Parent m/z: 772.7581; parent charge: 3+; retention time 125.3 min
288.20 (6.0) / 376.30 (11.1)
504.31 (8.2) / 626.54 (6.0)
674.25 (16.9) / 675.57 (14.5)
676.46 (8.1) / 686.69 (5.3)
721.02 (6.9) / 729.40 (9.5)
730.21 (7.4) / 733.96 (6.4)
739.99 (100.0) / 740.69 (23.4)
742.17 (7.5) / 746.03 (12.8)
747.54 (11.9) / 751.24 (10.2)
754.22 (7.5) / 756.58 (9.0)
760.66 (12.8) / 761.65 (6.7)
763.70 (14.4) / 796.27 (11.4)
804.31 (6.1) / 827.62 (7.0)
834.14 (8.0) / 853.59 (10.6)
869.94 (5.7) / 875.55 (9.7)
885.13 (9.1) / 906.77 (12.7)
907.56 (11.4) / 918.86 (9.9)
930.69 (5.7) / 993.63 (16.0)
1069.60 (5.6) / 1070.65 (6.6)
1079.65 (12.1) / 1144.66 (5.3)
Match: (+229.16)-TPLTQGLELC(+57.02)VQNEQK(+229.16) [90%]
Modified residues: a TMT 6/10/11-plex tag on the N-terminus, carbamidomethylation on C10 and a TMT 6/10/11-plex tag on K16
Molecular formula: C94[13C]8H172N24[15N]2O32S
Calculated mass: 2315.2561 Da
Mass error: -1.6 ppm
Explained intensity: 17%
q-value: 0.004
Species: Homo sapiens
Order not fixed by the main ion series: P2-G6, L7-E8, L9-V11, N13-E14
Ions assigned: y1 (376.30) | y2 (504.31) | y4-18 (729.40) | y4 (747.54) | b6 (827.62) | y5 (875.55) | y15(2+) (993.63) | b8 (1069.60)

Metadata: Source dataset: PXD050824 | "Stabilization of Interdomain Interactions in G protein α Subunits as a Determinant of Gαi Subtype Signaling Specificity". The material is from Homo sapiens. The proteins had been digested by trypsin. The measurements used Orbitrap Fusion as the mass spectrometer and CID for fragmentation. MS2 resolution: low (0.5 m/z tolerance).